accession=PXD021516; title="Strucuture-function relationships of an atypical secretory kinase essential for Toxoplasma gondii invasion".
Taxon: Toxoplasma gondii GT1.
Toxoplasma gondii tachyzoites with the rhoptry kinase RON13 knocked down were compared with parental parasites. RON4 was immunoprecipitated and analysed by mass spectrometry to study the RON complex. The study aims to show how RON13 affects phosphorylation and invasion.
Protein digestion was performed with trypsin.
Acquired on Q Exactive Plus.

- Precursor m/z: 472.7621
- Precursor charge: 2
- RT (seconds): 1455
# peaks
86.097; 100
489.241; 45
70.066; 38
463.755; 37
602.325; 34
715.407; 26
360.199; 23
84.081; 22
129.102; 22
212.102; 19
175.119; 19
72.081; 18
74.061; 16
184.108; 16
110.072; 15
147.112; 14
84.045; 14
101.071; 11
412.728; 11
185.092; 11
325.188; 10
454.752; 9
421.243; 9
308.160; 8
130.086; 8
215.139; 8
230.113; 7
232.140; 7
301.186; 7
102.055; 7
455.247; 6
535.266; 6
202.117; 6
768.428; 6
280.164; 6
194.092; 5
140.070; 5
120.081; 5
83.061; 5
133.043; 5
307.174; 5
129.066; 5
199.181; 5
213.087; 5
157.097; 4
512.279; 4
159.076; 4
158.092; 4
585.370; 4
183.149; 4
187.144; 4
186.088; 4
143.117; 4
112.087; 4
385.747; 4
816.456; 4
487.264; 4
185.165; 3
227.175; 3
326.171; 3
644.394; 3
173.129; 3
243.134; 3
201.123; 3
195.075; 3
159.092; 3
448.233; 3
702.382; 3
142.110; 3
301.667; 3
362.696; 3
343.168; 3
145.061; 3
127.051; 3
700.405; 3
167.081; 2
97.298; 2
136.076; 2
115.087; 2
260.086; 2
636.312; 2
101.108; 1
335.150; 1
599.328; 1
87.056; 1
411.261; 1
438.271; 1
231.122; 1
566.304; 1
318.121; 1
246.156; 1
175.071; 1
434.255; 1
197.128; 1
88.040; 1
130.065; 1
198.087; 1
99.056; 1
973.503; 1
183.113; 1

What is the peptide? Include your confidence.
QTLLEQGR
Conf.: 99%
Alternatives: none close

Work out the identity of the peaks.
74.061: imm. T, 84.045: imm. E-H2O, 86.097: imm. L/I, 101.071: a1, 102.055: imm. E, 112.087: imm. R-NH3, 158.092: y1-NH3, 175.119: y1, 186.088: QG internal, 187.144: TL-CO internal, 197.128: TL-H2O internal, 199.181: LL-CO internal, 202.117: a2, 212.102: b2-H2O, 213.087: b2-NH3, 215.139: TL internal, 227.175: LL internal, 230.113: b2, 232.140: y2, 243.134: LE internal, 301.667: y5^2, 325.188: b3-H2O, 326.171: b3-NH3, 343.168: y3-NH3, 360.199: y3, 438.271: b4-H2O, 463.755: p-H2O^2, 489.241: y4, 602.325: y5, 715.407: y6, 816.456: y7

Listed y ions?
y1, y2, y3, y4, y5, y6 and y7.